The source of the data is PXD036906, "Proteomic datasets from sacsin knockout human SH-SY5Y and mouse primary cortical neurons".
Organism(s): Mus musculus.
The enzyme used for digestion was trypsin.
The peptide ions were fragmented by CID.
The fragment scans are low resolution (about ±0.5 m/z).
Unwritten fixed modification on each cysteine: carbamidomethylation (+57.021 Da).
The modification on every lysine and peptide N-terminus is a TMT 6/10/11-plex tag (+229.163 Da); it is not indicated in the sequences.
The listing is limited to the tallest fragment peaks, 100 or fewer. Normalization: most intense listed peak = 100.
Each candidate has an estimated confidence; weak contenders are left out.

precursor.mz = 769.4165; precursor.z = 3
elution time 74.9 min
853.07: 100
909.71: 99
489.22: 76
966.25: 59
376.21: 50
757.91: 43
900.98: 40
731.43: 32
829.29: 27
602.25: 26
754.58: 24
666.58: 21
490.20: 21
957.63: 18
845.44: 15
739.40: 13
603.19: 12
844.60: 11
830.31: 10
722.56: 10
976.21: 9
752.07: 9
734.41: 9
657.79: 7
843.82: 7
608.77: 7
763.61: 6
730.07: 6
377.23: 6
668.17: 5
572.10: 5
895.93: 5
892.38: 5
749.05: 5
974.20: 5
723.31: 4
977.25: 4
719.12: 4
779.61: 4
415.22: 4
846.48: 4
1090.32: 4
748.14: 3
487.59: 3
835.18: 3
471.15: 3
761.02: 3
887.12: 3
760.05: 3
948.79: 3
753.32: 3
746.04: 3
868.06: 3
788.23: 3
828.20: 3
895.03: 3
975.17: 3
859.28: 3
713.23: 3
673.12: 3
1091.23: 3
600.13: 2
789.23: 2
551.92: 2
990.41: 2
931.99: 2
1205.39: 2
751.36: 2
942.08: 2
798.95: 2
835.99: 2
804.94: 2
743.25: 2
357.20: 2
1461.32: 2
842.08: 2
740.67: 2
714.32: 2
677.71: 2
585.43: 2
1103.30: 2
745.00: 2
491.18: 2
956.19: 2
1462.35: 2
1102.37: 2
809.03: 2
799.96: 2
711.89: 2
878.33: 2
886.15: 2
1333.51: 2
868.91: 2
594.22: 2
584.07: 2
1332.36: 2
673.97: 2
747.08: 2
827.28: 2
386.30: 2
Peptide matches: {"DLNTGVFNNQENEILK": "very strong, 99%"}
Precursor error: -1.9 ppm
Explained intensity: 64%
Source protein: Potassium/sodium hyperpolarization-activated cyclic nucleotide-gated channel 1 (Hcn1, O88704)
Residues: 597-612
Marked peaks: 376.21 y1, 489.22 y2, 602.25 y3, 845.44 y5, 608.77 y8^2, 739.40 y10^2, 868.06 y13^2, 572.10 b3, 673.12 b4, 829.29 b6, 976.21 b7, 1090.32 b8, 666.58 b10^2, 853.07 b13^2, 909.71 b14^2, 966.25 b15^2, 722.56 b11-H2O^2, 731.43 y4 or b11^2, 377.23 y1+i, 490.20 y2+i, 603.19 y3+i, 830.31 b6+i, 846.48 y5+i, 977.25 b7+i, 1091.23 b8+i